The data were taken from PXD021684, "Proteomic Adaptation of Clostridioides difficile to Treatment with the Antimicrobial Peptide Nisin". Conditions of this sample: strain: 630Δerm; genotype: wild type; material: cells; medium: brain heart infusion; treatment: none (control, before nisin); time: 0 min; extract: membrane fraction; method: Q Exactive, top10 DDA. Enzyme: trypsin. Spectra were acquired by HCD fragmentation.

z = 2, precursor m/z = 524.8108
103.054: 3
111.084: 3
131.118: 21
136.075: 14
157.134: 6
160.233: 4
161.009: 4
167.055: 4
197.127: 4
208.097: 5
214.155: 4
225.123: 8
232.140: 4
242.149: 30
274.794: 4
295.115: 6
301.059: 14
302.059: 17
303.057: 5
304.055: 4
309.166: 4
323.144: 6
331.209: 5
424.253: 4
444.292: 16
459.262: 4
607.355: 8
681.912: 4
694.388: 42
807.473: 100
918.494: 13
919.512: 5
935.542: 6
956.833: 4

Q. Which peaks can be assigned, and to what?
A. 232.14 = y2, 331.21 = y3, 444.29 = y4, 607.36 = y5, 694.39 = y6, 807.47 = y7, 242.15 = b2, 459.26 = y8-H2O++, 225.12 = b2-NH3, 424.25 = b4-H2O, 214.16 = a2, 136.08 = immonium Y

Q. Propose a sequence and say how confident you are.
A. IQLSYIVGR (almost certain)

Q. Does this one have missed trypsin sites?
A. None were missed.

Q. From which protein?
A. Cobalamin biosynthesis protein CobD (cbiB, Q180T1), residues 121 to 129.

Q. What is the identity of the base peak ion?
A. m/z 807.473 is identified as y7, representing the last 7 residues (LSYIVGR), charge 1+.